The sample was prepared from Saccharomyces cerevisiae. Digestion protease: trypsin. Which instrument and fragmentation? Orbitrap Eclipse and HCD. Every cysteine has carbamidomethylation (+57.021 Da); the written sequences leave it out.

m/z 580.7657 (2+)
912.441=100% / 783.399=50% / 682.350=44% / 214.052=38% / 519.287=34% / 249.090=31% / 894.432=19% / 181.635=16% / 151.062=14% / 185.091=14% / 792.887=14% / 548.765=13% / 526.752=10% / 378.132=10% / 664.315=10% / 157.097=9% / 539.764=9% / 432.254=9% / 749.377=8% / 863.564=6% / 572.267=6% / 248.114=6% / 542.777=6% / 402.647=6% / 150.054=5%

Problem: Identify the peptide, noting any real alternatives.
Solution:
1) TM[+15.9949]ETYSGVTR (prob. 0.99)

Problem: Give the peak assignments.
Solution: internal-GV 157.097, b2-CH4SO+ 185.091, b2+ 249.090, b3+ 378.132, y4+ 432.254, y5+ 519.287, prec-CH4SO++ 548.765, y6+ 682.350, y7+ 783.399, y8-H2O+ 894.432, y8+ 912.441

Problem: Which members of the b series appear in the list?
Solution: b2 and b3.

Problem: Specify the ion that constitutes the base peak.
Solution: m/z 912.441 represents y8+, namely the last 8 residues (ETYSGVTR), charge 1+.